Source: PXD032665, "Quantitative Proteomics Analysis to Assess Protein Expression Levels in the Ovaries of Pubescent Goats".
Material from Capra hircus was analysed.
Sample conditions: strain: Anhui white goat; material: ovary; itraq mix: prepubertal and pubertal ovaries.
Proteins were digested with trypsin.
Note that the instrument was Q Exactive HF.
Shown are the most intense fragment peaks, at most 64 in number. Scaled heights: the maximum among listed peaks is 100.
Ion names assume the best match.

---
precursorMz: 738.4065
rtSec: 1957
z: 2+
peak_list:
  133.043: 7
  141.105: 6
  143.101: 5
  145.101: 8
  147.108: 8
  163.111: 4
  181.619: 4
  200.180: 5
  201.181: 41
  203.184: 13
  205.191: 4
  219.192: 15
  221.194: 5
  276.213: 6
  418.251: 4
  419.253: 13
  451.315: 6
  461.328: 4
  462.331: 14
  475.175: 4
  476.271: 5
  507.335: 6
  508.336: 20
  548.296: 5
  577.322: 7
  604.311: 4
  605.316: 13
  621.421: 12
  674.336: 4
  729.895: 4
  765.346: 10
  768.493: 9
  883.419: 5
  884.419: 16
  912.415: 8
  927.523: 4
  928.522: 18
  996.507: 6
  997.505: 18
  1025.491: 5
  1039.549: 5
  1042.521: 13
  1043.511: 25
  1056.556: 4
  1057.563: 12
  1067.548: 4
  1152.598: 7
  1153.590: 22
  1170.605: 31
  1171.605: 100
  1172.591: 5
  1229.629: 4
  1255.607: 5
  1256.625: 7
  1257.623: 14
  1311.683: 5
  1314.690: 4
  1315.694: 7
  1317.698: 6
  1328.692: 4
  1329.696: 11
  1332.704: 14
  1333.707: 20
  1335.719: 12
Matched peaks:
451.32 y1 +K[+304.2054]
508.34 y2 +G
621.42 y3 +L
1057.56 y6 +FC[+71.0371]D
419.25 b1 +[+304.2054]-N
1025.49 b6
1039.55 y6-H2O
997.51 a6
729.90 precursor-NH3++
Candidates, best first:
  [+304.2054]-NFC[+71.0371]DLGK[+304.2054] | 40%
Precursor neutral mass: 1474.798 Da